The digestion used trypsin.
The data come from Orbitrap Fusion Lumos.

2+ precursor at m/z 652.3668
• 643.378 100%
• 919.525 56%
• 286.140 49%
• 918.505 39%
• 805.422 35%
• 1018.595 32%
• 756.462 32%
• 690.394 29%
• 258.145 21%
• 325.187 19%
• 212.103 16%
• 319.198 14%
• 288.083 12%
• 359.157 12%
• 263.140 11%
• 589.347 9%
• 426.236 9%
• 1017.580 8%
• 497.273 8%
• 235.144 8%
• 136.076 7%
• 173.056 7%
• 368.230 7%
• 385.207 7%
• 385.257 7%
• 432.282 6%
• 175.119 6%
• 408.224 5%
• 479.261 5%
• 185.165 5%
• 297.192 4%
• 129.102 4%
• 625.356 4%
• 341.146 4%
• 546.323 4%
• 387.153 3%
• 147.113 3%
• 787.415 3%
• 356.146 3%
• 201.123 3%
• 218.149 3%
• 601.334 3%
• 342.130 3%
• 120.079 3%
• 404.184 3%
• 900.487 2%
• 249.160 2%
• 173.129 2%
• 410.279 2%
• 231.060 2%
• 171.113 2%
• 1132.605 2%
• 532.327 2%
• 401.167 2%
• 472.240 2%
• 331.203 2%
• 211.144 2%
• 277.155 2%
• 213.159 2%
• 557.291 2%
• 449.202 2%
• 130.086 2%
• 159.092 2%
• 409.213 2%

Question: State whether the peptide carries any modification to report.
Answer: No, none to report.

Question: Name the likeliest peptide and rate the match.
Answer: DGIVYLPNITAK - almost certain, 99%

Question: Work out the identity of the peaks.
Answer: {"129.102": "y1-H2O", "130.086": "y1-NH3", "136.076": "immonium Y", "147.113": "y1", "171.113": "GI internal", "173.056": "b2", "185.165": "IV-CO internal", "201.123": "y2-NH3", "211.144": "LP internal", "212.103": "PN internal", "213.159": "IV internal", "218.149": "y2", "235.144": "VY-CO internal", "249.160": "YL-CO internal", "258.145": "a3", "263.140": "VY internal", "277.155": "YL internal", "286.140": "b3", "319.198": "y3", "325.187": "LPN internal", "385.207": "b4", "426.236": "PNIT internal", "432.282": "y4", "497.273": "PNITA internal", "546.323": "y5", "643.378": "y6", "756.462": "y7", "919.525": "y8", "1018.595": "y9"}

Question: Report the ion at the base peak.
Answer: The signal at m/z 643.378 is annotated y6: the last 6 residues (PNITAK), charge 1+.

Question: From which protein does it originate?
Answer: Proteasome subunit beta (g.15602, A0A1B6GID8, Cuerna arida), residues 189 to 200; the same sequence is also encoded elsewhere (other genes: 2).